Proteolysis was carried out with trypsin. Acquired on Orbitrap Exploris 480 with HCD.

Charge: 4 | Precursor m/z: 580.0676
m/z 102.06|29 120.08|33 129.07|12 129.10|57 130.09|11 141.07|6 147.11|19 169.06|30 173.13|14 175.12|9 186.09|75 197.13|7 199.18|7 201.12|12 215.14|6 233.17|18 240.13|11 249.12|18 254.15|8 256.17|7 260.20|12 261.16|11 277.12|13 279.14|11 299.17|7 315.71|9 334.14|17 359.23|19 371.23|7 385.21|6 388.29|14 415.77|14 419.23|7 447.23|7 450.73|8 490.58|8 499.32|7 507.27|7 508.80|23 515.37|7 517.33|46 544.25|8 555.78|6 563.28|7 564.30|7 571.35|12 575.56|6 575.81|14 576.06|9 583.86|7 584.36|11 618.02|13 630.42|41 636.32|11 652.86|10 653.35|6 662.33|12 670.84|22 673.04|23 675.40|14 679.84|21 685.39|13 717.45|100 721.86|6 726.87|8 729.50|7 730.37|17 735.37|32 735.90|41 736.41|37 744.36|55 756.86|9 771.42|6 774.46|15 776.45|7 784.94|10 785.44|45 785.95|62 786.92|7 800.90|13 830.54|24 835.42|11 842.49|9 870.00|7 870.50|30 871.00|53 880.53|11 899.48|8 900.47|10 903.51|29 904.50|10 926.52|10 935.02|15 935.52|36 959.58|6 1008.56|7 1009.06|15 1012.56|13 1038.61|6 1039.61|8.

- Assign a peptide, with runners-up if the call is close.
  KWNDKVELNSGSELSIEKLK
Conf.: 99%
Other candidates: none in contention

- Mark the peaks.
  102.06 immonium E, 129.10 y1-H2O, 130.09 y1-NH3, 147.11 y1, 260.20 y2, 315.71 y5++, 359.23 y6++, 371.23 internal IEK, 388.29 y3, 415.77 y7++, 450.73 b7++, 499.32 y4-H2O, 507.27 b8++, 517.33 y4, 544.25 b4, 555.78 b9-NH3++, 563.28 b15+++, 564.30 b9++, 575.56 prec-H2O++++, 575.81 prec-NH3++++, 576.06 prec-NH3++++ iso1, 630.42 y5, 636.32 b11++, 652.86 y12++, 670.84 b12-H2O++, 679.84 b12++, 717.45 y6, 744.36 b13++, 771.42 b6, 800.90 b14++, 830.54 y7, 835.42 b15-H2O++, 959.58 y8
Probably co-isolated: GQIFEGIVTSDKGHDTIVIKR, 4+, precursor 579.07. Ions: 175.12 y1, 186.09 b2, 299.17 b3, 515.37 y4, 729.50 y6, 1038.61 y9